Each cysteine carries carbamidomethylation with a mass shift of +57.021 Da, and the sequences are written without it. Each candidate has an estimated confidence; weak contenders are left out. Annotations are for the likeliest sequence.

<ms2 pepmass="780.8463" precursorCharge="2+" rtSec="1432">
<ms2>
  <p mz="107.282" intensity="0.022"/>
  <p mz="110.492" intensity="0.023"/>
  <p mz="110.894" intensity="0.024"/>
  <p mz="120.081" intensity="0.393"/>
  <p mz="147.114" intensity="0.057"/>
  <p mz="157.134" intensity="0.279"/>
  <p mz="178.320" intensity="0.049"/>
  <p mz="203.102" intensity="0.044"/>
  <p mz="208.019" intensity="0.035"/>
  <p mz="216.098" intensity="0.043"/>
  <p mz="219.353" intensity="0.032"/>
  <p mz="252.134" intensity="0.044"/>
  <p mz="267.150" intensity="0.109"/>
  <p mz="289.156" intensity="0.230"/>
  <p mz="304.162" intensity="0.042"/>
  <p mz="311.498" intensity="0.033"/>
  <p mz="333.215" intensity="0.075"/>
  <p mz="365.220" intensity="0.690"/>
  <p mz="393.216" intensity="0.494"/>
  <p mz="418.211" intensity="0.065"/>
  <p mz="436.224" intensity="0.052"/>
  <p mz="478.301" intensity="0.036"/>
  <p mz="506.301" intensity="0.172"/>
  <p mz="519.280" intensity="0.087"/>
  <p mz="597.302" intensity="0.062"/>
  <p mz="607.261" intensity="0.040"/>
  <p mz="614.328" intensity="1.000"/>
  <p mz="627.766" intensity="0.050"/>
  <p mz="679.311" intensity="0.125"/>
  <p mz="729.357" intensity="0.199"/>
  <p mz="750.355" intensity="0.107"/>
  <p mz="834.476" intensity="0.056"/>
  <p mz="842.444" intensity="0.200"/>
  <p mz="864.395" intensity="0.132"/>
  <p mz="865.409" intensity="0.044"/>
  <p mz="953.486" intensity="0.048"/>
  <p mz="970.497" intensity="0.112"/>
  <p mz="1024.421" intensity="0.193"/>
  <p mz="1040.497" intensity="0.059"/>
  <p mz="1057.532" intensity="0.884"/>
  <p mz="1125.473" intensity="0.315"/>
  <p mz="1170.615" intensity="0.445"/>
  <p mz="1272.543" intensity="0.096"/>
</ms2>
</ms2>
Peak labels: 120.081: imm. F, 147.114: y1, 289.156: b2, 333.215: y3, 418.211: b3-H2O, 436.224: b3, 519.280: y5, 627.766: y11-H2O 2+, 679.311: y6, 750.355: y7, 864.395: y8, 1024.421: y9, 1125.473: y10, 1272.543: y11
Hits:
#1 (ac)-VFFTCNACGESVK [confident]
Elemental formula: C67H101N17O22S2
Calculated monoisotopic mass: 1559.6749 Da
Intensity explained: 27%
Cleavages seen: 9 of 12
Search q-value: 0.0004
Source protein: Cell growth-regulating nucleolar protein (LYAR, Q9NX58)
Measured neutral mass: 1559.678 Da
Order taken from the database: V1-F2, G9-E10, S11-V12

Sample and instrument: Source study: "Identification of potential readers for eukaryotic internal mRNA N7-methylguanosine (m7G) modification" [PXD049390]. The specimen is from Homo sapiens. Sample details: strain: HepG2; material: cell lysate; extract: biotinylated RNA probe streptavidin pull-down; fraction: gel band 05. Proteolytic enzyme: trypsin. Run on Orbitrap Fusion Lumos.